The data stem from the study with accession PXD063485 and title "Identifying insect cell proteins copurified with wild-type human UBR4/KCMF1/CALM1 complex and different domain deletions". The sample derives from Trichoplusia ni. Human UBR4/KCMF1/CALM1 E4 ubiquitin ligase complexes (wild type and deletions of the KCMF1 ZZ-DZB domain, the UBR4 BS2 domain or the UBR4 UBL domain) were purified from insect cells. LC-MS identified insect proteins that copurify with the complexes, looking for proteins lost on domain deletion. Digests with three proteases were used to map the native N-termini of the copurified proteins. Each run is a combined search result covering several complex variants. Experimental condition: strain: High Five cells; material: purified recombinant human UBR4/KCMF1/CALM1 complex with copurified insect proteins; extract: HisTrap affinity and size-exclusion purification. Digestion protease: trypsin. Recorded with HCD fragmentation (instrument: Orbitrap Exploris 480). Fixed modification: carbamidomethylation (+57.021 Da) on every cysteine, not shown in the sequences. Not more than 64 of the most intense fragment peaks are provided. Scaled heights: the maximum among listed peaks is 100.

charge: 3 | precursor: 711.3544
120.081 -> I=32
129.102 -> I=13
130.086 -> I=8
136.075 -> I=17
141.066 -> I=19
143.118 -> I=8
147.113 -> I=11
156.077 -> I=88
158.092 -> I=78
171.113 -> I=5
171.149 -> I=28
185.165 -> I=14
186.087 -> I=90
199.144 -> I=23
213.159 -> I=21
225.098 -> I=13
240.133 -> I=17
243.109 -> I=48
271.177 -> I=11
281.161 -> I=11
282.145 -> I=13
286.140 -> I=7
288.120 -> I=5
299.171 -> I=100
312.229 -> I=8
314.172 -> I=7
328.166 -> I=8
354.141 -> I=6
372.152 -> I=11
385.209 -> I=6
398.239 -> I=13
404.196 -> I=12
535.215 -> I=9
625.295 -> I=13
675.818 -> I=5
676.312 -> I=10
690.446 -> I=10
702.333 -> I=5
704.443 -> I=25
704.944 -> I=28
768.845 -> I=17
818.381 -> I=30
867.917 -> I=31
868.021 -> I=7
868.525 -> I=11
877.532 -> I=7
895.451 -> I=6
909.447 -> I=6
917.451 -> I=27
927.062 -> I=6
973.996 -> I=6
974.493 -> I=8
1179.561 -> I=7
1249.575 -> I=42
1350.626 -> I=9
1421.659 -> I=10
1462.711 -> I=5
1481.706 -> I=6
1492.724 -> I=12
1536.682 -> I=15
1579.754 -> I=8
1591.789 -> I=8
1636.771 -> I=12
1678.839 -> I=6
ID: NAIVVVDATPFRQWYESH, very strong, 99%
Formula: C98H142N26O28
Monoisotopic mass: 2131.0487 Da
Precursor error: -3.4 ppm
Termini: one end was not made by the enzyme
Interpreted peaks: b3 = 299.171, b2 = 186.087, y1 = 156.077, a2 = 158.092, y2 = 243.109, y9 = 1249.575, imm F = 120.081, y14 2+ = 867.917, y13 2+ = 818.381, VV-CO internal = 171.149, y15 2+ = 917.451, VV internal = 199.144, IV internal = 213.159, y12 2+ = 768.845, imm Y = 136.075, y12 = 1536.682, IV-CO internal = 185.165, b3-NH3 = 282.145, y2-H2O = 225.098, b4 = 398.239, y9 2+ = 625.295, a3 = 271.177, b3-H2O = 281.161, y3 = 372.152, y11 = 1421.659, y10 = 1350.626, y4 = 535.215, IVV internal = 312.229, y16 2+ isotope = 974.493, VDA internal = 286.140, VVD internal = 314.172, VVDA internal = 385.209, y3-H2O = 354.141, y16 2+ = 973.996, y10 2+ = 675.818, DAT internal = 288.120, y11-H2O 2+ = 702.333